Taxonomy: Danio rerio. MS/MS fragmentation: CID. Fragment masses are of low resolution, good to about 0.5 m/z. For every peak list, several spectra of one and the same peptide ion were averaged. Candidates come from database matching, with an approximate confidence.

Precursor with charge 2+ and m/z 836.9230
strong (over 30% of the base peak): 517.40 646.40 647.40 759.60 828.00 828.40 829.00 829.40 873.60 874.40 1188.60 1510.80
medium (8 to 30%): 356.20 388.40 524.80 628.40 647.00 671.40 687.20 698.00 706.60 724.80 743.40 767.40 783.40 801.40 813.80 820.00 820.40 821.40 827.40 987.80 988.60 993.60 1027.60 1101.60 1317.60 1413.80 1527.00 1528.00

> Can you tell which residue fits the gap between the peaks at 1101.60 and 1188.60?
The spacing of 87.00 matches serine (S), whose residue mass is 87.03.

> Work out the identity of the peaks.
646.40	y5+
828.40	p-H2O++
759.60	y6+
517.40	y4+
1188.60	y10+
873.60	y7+
1101.60	y9+
1317.60	y11+
1027.60	b9+
783.40	b7-NH3+
356.20	b3+
1413.80	b12+
628.40	y5-H2O+
388.40	y3+

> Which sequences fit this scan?
LLEESNNNLEEQIK - very high

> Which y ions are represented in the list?
y3, y4, y5, y6, y7, y9, y10 and y11.

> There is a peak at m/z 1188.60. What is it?
It is y10+ at m/z 1188.60: the last 10 residues (SNNNLEEQIK), charge 1+.

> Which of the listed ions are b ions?
b3, b9 and b12.